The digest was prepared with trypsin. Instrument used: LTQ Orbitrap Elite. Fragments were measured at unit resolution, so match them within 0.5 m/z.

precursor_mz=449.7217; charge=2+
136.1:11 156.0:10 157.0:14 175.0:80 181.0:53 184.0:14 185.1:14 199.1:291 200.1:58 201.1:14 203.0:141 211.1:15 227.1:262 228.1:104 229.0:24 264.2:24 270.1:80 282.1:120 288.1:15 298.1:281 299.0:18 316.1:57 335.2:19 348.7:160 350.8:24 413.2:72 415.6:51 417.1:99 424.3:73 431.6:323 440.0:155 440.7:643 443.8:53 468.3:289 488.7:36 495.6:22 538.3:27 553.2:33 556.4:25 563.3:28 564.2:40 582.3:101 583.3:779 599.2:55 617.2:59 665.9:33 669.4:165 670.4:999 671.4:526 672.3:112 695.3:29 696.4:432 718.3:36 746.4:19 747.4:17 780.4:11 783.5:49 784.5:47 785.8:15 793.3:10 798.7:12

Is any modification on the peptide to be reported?
Yes, report a heavy SILAC label on R7.

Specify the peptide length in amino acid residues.
Its length is 7 residues.

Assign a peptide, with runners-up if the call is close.
DSLDWTR[Label:13C(6)] - almost certain, 99%

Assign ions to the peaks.
a2 at 175.0; y1 at 181.0; b2 at 203.0; y2-H2O at 264.2; y2 at 282.1; b3-H2O at 298.1; b3 at 316.1; y5^2 at 348.7; b4-H2O at 413.2; prec-H2O^2 at 440.7; y3 at 468.3; y4 at 583.3; b5-H2O at 599.2; b5 at 617.2; y5 at 696.4; b6 at 718.3; y6 at 783.5

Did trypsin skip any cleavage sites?
Zero missed sites.

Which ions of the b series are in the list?
b2, b3, b5 and b6.